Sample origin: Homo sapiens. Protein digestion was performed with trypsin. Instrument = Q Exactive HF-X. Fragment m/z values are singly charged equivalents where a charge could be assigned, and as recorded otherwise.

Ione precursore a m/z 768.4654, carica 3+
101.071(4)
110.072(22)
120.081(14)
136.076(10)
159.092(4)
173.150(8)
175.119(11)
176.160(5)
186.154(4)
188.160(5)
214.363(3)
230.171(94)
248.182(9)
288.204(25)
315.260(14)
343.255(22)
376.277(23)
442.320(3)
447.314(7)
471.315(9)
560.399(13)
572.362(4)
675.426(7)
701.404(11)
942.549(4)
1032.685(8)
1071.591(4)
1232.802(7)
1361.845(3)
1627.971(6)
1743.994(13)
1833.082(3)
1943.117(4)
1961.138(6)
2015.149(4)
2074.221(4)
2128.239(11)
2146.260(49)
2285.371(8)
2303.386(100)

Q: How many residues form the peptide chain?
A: A total of 14 residues.

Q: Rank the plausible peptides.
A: [+229.1629]-IQTELQETVK[+229.1629]DLAK[+229.1629] (high)

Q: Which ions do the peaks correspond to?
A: y1 (376.277); y2 (447.314); y3 (560.399); y4 (675.426); y5 (1032.685); y7 (1232.802); y8 (1361.845); y12 (1833.082); y13 (1961.138); b1 (343.255); b2 (471.315); b3 (572.362); b4 (701.404); b6 (942.549); b7 (1071.591); b11 (1743.994); y13-H2O (1943.117); a1 (315.260); p (2303.386); imm Q (101.071); whole tag (230.171)

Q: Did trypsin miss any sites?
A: Number missed: 1, directly after K10.